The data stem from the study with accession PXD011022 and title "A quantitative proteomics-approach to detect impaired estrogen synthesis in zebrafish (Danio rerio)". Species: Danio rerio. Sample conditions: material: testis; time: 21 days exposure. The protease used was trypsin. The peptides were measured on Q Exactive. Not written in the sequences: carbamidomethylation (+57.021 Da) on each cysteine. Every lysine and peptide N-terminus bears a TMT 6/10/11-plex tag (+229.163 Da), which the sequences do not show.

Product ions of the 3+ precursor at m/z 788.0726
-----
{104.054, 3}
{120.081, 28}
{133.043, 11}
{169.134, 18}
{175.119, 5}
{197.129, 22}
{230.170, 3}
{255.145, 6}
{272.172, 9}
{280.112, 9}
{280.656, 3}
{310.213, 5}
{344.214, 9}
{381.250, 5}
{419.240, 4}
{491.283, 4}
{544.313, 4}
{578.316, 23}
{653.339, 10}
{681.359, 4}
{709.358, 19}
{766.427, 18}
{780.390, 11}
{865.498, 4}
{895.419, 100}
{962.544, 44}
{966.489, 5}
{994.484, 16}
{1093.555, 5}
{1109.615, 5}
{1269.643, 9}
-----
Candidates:
  NFSMADVVCFPVIAYFPR | 90%
Mods: only the fixed ones; Calculated monoisotopic mass: 2361.1853 Da; Mass error: +4.5 ppm; Bond coverage: 16 of 17; Neutral mass: 2361.196 Da; Order taken from the database: A14-Y15
Annotated peaks: [(104.054, "immonium M"), (120.081, "immonium F"), (133.043, "immonium C(cam)"), (169.134, "internal PV-CO"), (175.119, "y1"), (197.129, "internal PV"), (230.170, "cleaved tag"), (255.145, "y2-NH3"), (272.172, "y2"), (310.213, "internal PVI"), (344.214, "b1"), (381.250, "internal PVIA"), (419.240, "y3"), (491.283, "b2"), (544.313, "internal PVIAY"), (578.316, "b3"), (653.339, "y5"), (681.359, "a4"), (709.358, "b4"), (766.427, "y6"), (780.390, "b5"), (865.498, "y7"), (895.419, "b6"), (962.544, "y8"), (966.489, "a7"), (994.484, "b7"), (1093.555, "b8"), (1109.615, "y9"), (1269.643, "y10")]